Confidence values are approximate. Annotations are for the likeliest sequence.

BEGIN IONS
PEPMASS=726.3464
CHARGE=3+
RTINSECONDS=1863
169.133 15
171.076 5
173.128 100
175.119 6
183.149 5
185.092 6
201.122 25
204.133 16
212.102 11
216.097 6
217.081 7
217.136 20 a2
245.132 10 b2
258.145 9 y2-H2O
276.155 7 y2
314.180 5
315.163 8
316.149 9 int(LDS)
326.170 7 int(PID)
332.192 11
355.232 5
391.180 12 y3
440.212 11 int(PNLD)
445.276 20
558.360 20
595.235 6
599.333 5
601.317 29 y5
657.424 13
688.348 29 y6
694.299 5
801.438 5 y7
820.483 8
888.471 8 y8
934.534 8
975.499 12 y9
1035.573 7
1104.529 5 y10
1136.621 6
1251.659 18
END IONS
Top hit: IMSSPNLDSQESSISPIDEK (prob. 0.90)
Elemental formula: C90H149N23O37S | Monoisotopic mass: 2176.0205 Da | Precursor mass error: -1.5 ppm | Cleavages seen: 9 of 19 | Precursor neutral mass: 2176.017 Da | Specificity: one end was not made by the enzyme | Residues whose order the peaks leave open: I1-M2, S3-Q10, P16-I17, E19-K20

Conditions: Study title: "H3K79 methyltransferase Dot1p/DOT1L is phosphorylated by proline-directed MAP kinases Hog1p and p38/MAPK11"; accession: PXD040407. The sample under study is from Saccharomyces cerevisiae. Sample details: material: purified Dot1p protein (gel band). Proteins were cut into peptides with trypsin. Analysis was carried out on Q Exactive HF.